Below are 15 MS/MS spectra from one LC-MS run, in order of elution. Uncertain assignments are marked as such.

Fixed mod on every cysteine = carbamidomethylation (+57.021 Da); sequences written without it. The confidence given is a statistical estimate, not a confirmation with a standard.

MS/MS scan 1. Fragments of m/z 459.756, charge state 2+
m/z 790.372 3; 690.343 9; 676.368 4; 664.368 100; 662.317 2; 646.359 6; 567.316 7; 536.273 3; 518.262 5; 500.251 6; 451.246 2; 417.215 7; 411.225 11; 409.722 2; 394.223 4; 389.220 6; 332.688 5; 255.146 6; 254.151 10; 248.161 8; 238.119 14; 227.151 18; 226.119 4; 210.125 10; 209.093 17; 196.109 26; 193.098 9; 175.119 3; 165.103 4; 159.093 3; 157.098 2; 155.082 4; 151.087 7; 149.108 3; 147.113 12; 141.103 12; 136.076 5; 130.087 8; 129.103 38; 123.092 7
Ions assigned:
| m/z | ion |
|---|---|
| 147.113 | y1 +K |
| 248.161 | y2 +T |
| 129.103 | y1-H2O |
| 130.087 | y1-NH3 |
| 451.246 | parent-NH3²⁺ |
| 159.093 | imm W |
Shortlist:
  KEIWNTK | probable, 85%
  anything else | unlikely, 15%
Elemental formula: C42H67N11O12; Intensity explained: 17%

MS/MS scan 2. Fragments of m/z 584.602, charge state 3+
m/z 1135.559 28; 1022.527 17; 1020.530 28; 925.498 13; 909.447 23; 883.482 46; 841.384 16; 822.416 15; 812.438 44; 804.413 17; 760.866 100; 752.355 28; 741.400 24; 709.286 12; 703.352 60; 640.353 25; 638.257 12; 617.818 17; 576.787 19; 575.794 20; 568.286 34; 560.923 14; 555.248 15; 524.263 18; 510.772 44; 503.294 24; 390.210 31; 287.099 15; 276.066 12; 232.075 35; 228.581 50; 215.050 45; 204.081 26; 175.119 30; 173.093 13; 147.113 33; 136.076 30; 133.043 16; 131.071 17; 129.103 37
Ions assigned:
| m/z | ion |
|---|---|
| 175.119 | y1 +R |
| 390.210 | y3 +TN |
| 503.294 | y4 +I |
| 640.353 | y5 +H |
| 741.400 | y6 +T |
| 812.438 | y7 +A |
| 883.482 | y8 +A |
| 1020.530 | y9 +H |
| 510.772 | y9²⁺ |
| 1135.559 | y10 +D |
| 568.286 | y10²⁺ |
| 617.818 | y11²⁺ +V |
| 703.352 | y13²⁺ +GN |
| 760.866 | y14²⁺ +D |
| 560.923 | y15³⁺ +C |
| 232.075 | b2 +AC |
| 752.355 | y14-NH3²⁺ |
| 204.081 | a2 |
| 173.093 | int AT |
| 276.066 | int CD |
| 287.099 | int DGN |
| 133.043 | imm C(cam) |
Shortlist:
  ACDGNVDHAATHITNR | confident, 99%
Elemental formula: C69H110N26O26S; Intensity explained: 63%

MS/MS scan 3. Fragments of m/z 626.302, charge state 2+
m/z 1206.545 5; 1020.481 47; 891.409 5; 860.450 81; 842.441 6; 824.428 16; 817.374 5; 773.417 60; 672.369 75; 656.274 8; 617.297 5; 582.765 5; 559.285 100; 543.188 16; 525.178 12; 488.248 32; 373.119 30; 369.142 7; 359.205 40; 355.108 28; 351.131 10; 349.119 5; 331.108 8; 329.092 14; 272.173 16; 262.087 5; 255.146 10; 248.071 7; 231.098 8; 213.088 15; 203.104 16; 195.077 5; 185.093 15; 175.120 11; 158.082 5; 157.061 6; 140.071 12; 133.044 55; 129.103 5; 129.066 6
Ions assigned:
| m/z | ion |
|---|---|
| 175.120 | y1 +R |
| 617.297 | parent-H2O²⁺ |
Shortlist:
  QLQEEQASYR | possible, 60%
  anything else | possible, 40%

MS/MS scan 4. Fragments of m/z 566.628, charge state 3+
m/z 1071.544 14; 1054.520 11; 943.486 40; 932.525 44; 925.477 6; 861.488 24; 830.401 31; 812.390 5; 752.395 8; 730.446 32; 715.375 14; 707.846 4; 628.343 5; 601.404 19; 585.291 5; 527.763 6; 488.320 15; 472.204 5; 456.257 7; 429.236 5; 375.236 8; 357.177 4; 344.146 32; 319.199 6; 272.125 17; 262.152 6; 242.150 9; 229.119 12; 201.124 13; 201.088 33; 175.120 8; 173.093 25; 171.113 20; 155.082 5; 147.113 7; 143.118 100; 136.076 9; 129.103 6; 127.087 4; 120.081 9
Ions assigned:
| m/z | ion |
|---|---|
| 147.113 | y1 +K |
| 319.199 | y3 +TA |
| 456.257 | y4 +H |
| 628.343 | y6 +TA |
| 715.375 | y7 +S |
| 830.401 | y8 +D |
| 943.486 | y9 +L |
| 1071.544 | y10 +Q |
| 707.846 | y13²⁺ +DDL |
| 171.113 | b2 +GI |
| 129.103 | y1-H2O |
| 201.124 | y2-NH3 |
| 812.390 | y8-H2O |
| 925.477 | y9-H2O |
| 1054.520 | y10-NH3 |
| 527.763 | y10-NH3²⁺ |
| 143.118 | a2 |
| 155.082 | int TA-H2O |
| 173.093 | int TA |
| 229.119 | int LD |
| 242.150 | int LQ |
| 344.146 | int LDD |
| 357.177 | int DLQ |
| 472.204 | int DDLQ |
Shortlist:
  GILDDLQLDSTAHTAK | confident, 99%
Elemental formula: C72H120N20O27; Intensity explained: 61%

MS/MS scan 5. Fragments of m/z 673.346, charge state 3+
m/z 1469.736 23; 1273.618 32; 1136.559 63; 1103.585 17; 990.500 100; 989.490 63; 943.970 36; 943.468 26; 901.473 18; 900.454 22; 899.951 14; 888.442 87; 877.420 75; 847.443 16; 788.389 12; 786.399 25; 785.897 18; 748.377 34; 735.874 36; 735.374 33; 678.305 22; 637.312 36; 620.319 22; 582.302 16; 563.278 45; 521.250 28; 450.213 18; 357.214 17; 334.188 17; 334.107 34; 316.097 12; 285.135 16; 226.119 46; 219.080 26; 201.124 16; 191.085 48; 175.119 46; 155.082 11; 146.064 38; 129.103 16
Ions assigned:
| m/z | ion |
|---|---|
| 788.389 | y6 |
| 901.473 | y7 +L |
| 786.399 | b8 |
| 129.103 | y1-H2O |
| 1469.736 | b14-H2O |
Shortlist:
  VNDLVGTSMTVLQEQQQK | possible, 60%
  anything else | possible, 40%
Another precursor seems to contribute: MSDLTPVHFTPLDSSVDR, charge 3, m/z 672.99; its peaks: y1 175.119, b2 219.080, b3 334.107, y5 563.278, y6 678.305, y8 888.442, y9 989.490, y10 1136.559, y11 1273.618

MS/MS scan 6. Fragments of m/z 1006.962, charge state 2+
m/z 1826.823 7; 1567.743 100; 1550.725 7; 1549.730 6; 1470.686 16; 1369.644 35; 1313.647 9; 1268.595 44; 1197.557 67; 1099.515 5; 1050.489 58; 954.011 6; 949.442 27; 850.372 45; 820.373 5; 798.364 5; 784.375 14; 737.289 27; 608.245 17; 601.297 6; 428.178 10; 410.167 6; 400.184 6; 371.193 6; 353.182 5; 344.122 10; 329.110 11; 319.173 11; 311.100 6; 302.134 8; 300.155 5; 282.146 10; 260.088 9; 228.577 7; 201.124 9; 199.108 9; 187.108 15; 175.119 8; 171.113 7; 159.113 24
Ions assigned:
| m/z | ion |
|---|---|
| 175.119 | y1 +R |
| 319.173 | y3 +GS |
| 608.245 | y5 +CE |
| 737.289 | y6 +E |
| 850.372 | y7 +L |
| 949.442 | y8 +V |
| 1050.489 | y9 +T |
| 1197.557 | y10 +F |
| 1268.595 | y11 +A |
| 1369.644 | y12 +T |
| 1470.686 | y13 +T |
| 1567.743 | y14 +P |
| 784.375 | y14²⁺ |
| 1826.823 | y17 +DGS |
| 187.108 | b2 +SV |
| 302.134 | b3 +D |
| 1549.730 | y14-H2O |
| 1550.725 | y14-NH3 |
| 428.178 | b5-H2O |
| 798.364 | b9-H2O |
| 159.113 | a2 |
| 171.113 | int PT-CO |
| 199.108 | int PT |
| 201.124 | int TV |
| 260.088 | int DGS |
| 282.146 | int PTT-H2O |
| 300.155 | int PTT |
| 371.193 | int PTTA |
Shortlist:
  SVDGSPTTAFTVLECEGSR | confident, 99%
Elemental formula: C83H133N23O33S; Intensity explained: 88%

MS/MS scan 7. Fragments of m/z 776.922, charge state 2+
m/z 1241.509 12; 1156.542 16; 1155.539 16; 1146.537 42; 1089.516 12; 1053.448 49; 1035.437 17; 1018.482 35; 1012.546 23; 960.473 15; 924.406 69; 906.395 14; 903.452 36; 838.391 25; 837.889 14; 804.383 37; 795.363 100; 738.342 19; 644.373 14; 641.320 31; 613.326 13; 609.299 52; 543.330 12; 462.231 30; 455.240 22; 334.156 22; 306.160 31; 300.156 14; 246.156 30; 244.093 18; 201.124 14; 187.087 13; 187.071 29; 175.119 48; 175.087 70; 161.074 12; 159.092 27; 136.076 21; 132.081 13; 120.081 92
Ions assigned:
| m/z | ion |
|---|---|
| 1012.546 | y9 |
| 300.156 | b3 +IGE |
| 159.092 | imm W |
Shortlist:
  IGELGAPEVWGLSPK | possible, 60%
  anything else | possible, 40%
Another precursor seems to contribute: AFVHWYVGEGMEEGEFSEAR, charge 3, m/z 777.34; its peaks: y1 175.119, y2 246.156, b4 455.240, y4 462.231, y5 609.299, b5 641.320, y6 738.342, y7 795.363, b6 804.383, b7 903.452, y8 924.406, b8 960.473, y9 1053.448, b9 1089.516, b10 1146.537, y11 1241.509

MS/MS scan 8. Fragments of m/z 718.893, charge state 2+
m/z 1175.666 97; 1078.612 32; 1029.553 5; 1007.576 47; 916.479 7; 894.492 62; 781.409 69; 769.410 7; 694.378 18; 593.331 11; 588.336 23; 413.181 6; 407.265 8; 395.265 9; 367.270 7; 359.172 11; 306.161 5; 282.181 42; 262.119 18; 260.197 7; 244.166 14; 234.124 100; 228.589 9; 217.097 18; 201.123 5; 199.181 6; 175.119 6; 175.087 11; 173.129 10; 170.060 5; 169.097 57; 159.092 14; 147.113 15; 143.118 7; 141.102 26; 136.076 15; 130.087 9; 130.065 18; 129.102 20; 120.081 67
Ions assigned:
| m/z | ion |
|---|---|
| 147.113 | y1 +K |
| 260.197 | y2 +L |
| 407.265 | y3 +F |
| 593.331 | y5 +GE |
| 694.378 | y6 +T |
| 781.409 | y7 +S |
| 894.492 | y8 +L |
| 1007.576 | y9 +L |
| 1078.612 | y10 +A |
| 1175.666 | y11 +P |
| 588.336 | y11²⁺ |
| 262.119 | b2 +NF |
| 359.172 | b3 +P |
| 129.102 | y1-H2O |
| 130.087 | y1-NH3 |
| 413.181 | b4-NH3 |
| 234.124 | a2 |
| 141.102 | int PA-CO |
| 169.097 | int PA |
| 173.129 | int LS-CO |
| 201.123 | int LS |
| 282.181 | int PAL |
| 395.265 | int PALL |
| 120.081 | imm F |
Shortlist:
  NFPALLSTGEFLK | confident, 99%
Elemental formula: C68H105N15O19; Intensity explained: 83%

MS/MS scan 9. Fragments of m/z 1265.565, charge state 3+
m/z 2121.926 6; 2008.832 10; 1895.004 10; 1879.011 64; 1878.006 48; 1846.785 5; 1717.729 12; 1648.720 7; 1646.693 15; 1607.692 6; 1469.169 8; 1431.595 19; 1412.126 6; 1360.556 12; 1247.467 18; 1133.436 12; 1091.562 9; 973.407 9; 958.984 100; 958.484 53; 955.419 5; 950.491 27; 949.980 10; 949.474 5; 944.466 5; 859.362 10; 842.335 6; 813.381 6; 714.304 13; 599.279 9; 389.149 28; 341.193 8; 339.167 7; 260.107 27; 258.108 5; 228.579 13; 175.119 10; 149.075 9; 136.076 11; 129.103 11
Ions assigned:
| m/z | ion |
|---|---|
| 341.193 | y3 +HGK |
| 599.279 | y5 +EE |
| 714.304 | y6 +D |
| 813.381 | y7 +V |
| 973.407 | y8 +C |
| 1133.436 | y9 +C |
| 1247.467 | y10 +N |
| 1360.556 | y11 +L |
| 1431.595 | y12 +A |
| 1646.693 | y14 +SQ |
| 1717.729 | y15 +A |
| 2008.832 | y17 +YQ |
| 2121.926 | y18 +I |
| 1412.126 | y24²⁺ |
| 260.107 | b2 +MQ |
| 389.149 | b3 +E |
| 859.362 | b7 |
| 129.103 | y1-H2O |
| 842.335 | b7-NH3 |
| 955.419 | b8-NH3 |
| 136.076 | imm Y |
Shortlist:
  MQELNNEINMQQTVIYQASQALNCCVDEEHGK | confident, 99%
Elemental formula: C155H248N46O57S4; Intensity explained: 39%

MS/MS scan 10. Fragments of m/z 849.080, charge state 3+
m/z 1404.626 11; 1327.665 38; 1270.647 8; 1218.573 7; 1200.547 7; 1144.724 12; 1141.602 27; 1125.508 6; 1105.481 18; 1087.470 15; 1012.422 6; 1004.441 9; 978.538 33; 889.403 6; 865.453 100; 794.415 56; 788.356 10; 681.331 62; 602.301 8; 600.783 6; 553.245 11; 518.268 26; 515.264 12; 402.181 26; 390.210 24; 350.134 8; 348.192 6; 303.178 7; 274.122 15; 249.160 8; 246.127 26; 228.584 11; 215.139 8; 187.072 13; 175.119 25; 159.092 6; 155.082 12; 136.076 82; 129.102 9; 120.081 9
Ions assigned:
| m/z | ion |
|---|---|
| 175.119 | y1 +R |
| 303.178 | y2 +Q |
| 390.210 | y3 +S |
| 518.268 | y4 +Q |
| 681.331 | y5 +Y |
| 794.415 | y6 +L |
| 865.453 | y7 +A |
| 978.538 | y8 +I |
| 1141.602 | y9 +Y |
| 1270.647 | y10 +E |
| 1327.665 | y11 +G |
| 274.122 | b2 +CI |
| 402.181 | b3 +Q |
| 515.264 | b4 +L |
| 602.301 | b5 +S |
| 788.356 | b7 +GE |
| 889.403 | b8 +T |
| 1004.441 | b9 +D |
| 1105.481 | b10 +T |
| 1218.573 | b11 +I |
| 1404.626 | b13 +GE |
| 1087.470 | b10-H2O |
| 1200.547 | b11-H2O |
| 246.127 | a2 |
| 187.072 | int GE |
| 215.139 | int TI |
| 348.192 | int YIA |
| 350.134 | int GEY |
| 136.076 | imm Y |
Shortlist:
  CIQLSGETDTIGEYIALYQSQR | confident, 99%
Elemental formula: C109H173N29O39S; Intensity explained: 88%

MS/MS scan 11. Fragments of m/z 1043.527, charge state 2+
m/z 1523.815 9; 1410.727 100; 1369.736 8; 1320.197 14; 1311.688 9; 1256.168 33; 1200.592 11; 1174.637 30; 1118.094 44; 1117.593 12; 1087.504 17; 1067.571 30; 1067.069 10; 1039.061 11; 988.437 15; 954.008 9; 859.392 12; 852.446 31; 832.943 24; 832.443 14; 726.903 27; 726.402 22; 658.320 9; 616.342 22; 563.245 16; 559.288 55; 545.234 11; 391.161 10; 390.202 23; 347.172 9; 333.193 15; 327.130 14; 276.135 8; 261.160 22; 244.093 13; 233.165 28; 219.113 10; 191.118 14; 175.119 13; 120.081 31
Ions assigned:
| m/z | ion |
|---|---|
| 333.193 | y2 +WK |
| 559.288 | y4 +PE |
| 859.392 | y7 +NAD |
| 988.437 | y8 +E |
| 1087.504 | y9 +V |
| 1200.592 | y10 +L |
| 1410.727 | y12 +PL |
| 1523.815 | y13 +L |
| 219.113 | b2 +AF |
| 347.172 | b3 +Q |
| 563.245 | b5 +DT |
| 545.234 | b5-H2O |
| 658.320 | b6-H2O |
| 191.118 | a2 |
| 244.093 | int QD |
| 276.135 | int FQ |
| 391.161 | int FQD |
| 120.081 | imm F |
Shortlist:
  AFQDTLPLLVENADPEWK | confident, 99%
Elemental formula: C96H144N22O30; Intensity explained: 45%

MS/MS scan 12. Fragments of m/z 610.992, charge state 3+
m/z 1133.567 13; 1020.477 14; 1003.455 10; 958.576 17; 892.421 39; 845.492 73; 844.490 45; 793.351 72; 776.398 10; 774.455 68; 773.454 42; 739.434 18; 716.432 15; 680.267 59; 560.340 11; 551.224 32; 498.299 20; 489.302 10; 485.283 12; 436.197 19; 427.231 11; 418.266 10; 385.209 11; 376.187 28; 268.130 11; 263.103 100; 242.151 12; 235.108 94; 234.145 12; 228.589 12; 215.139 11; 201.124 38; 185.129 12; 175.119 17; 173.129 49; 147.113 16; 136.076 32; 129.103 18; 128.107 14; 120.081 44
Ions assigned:
| m/z | ion |
|---|---|
| 175.119 | y1 +R |
| 436.197 | y3 +TC |
| 551.224 | y4 +D |
| 680.267 | y5 +E |
| 793.351 | y6 +L |
| 892.421 | y7 +V |
| 1020.477 | y8 +Q |
| 1133.567 | y9 +L |
| 201.124 | b2 +VT |
| 385.209 | b4 +PS |
| 1003.455 | y8-NH3 |
| 173.129 | a2 |
Shortlist:
  VTPSTVLLQVLEDTCR | confident, 99%
Elemental formula: C78H135N21O27S; Intensity explained: 32%
Another precursor seems to contribute: DFLAGGVAAAISK, charge 2, m/z 610.34; its peaks: y1 147.113, y2 234.145, b2 263.103, b3 376.187, y4 418.266, y5 489.302, y6 560.340, y8 716.432, y9 773.454, y10 844.490

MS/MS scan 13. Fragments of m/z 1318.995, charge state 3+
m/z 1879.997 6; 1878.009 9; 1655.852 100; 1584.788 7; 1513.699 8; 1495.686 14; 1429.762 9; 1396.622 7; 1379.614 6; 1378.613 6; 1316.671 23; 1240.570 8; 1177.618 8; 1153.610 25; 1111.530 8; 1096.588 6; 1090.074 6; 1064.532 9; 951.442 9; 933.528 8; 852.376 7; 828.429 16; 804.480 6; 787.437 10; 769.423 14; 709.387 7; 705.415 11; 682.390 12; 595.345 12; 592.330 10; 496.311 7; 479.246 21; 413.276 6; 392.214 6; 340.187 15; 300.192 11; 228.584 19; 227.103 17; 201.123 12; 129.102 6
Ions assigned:
| m/z | ion |
|---|---|
| 392.214 | y4 |
| 479.246 | y5 +S |
| 592.330 | y6 +I |
| 705.415 | y7 +L |
| 804.480 | y8 +V |
| 933.528 | y9 +E |
| 1096.588 | y10 +Y |
| 1153.610 | y11 +G |
| 1316.671 | y12 +Y |
| 1429.762 | y13 +L |
| 1655.852 | y15 +PE |
| 828.429 | y15²⁺ |
| 1584.788 | y30²⁺ |
| 201.123 | b2 +TV |
| 300.192 | b3 +V |
| 413.276 | b4 +L |
| 787.437 | b7 +TWS |
| 129.102 | y1-H2O |
| 496.311 | b5-H2O |
| 682.390 | b6-H2O |
| 769.423 | b7-H2O |
| 227.103 | int PE |
| 340.187 | int PEL |
| 595.345 | int PPSSLI |
Shortlist:
  TVVLTWSPPSSLINGETDESSVPELYGYEVLISSTGK | probable, 90%
Elemental formula: C177H276N40O62; Intensity explained: 73%

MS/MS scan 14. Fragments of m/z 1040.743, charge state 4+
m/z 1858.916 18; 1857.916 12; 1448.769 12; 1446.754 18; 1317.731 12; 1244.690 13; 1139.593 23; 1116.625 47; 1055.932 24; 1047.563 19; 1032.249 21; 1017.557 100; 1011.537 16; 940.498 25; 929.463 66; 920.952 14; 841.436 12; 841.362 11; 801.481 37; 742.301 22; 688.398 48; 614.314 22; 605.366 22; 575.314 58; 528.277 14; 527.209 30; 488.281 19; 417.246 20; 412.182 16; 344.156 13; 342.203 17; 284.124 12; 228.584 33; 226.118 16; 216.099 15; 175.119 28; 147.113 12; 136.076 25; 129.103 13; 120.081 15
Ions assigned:
| m/z | ion |
|---|---|
| 175.119 | y1 +R |
| 417.246 | y3 +LE |
| 488.281 | y4 +A |
| 575.314 | y5 +S |
| 688.398 | y6 +L |
| 801.481 | y7 +I |
| 1017.557 | y9 +SE |
| 1116.625 | y10 +V |
| 1244.690 | y11 +Q |
| 1446.754 | y13 +DS |
| 1857.916 | y17 |
| 929.463 | y17²⁺ |
| 342.203 | b3 +LDL |
| 841.436 | b7 |
| 940.498 | b8 +V |
| 1011.537 | b9 +A |
| 1139.593 | b11 +GA |
| 920.952 | y17-NH3²⁺ |
| 216.099 | int SQ |
| 226.118 | int GAP |
| 284.124 | int PGE |
| 412.182 | int PGEQ |
| 527.209 | int PGEQD |
| 1858.916 | y17 13C |
Shortlist:
  LDLLEEQVAGAMQACGQLCSGAPGEQDSQVSEILSALER | probable, 90%
Elemental formula: C171H283N49O65S3; Intensity explained: 70%

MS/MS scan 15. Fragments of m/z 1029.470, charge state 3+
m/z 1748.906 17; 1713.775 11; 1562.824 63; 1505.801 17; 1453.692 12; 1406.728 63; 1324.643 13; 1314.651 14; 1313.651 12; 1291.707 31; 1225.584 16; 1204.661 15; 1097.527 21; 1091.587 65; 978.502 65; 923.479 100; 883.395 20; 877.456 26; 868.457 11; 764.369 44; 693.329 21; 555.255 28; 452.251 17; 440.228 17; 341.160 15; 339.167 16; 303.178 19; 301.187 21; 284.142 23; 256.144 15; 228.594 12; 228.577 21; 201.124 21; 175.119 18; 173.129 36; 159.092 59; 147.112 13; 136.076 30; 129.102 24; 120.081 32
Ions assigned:
| m/z | ion |
|---|---|
| 147.112 | y1 +K |
| 883.395 | y7 |
| 1097.527 | y9 +TL |
| 1225.584 | y10 +Q |
| 1324.643 | y11 +V |
| 1453.692 | y12 +E |
| 1713.775 | y14 +ME |
| 201.124 | b2 +SI |
| 129.102 | y1-H2O |
| 173.129 | a2 |
| 136.076 | imm Y |
| 159.092 | imm W |
Shortlist:
  SIWENGDSLEELMEEVQTLYYSADHK | probable, 90%
Elemental formula: C135H200N32O49S; Intensity explained: 25%

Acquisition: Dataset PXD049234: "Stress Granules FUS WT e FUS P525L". Derived from Homo sapiens. The study characterises the protein content of stress granules in a neural human cell model carrying wild-type FUS or the ALS-linked FUS P525L mutant. Stress granules induced by arsenite were immunoprecipitated through GFP-tagged G3BP1, with beads-only controls, in triplicate. Experimental condition: material: stress granule immunoprecipitate; genotype: FUS P525L; treatment: anti-GFP pull-down (GFP-G3BP1); stress: sodium arsenite 0.5 mM. Proteolysis: trypsin. Instrument and fragmentation method: Orbitrap Exploris 480, HCD.